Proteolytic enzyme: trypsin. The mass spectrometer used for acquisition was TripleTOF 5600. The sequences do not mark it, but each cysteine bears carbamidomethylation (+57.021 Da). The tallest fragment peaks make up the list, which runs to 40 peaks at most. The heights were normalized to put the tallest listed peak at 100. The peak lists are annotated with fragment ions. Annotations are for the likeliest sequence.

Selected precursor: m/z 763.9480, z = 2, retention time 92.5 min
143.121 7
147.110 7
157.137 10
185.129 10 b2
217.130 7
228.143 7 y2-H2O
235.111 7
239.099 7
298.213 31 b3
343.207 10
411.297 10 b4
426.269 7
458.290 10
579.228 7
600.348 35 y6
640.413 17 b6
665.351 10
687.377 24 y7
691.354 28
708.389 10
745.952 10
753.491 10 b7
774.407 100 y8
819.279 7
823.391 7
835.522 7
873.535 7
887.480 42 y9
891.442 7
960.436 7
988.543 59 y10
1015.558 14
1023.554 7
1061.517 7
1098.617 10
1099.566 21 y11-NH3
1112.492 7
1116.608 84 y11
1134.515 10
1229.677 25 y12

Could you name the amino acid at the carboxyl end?
Arginine, i.e. R.

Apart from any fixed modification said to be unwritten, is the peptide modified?
No reportable modification.

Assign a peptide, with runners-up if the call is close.
ALLLQTLSSPVASAR
Posterior probability: 99%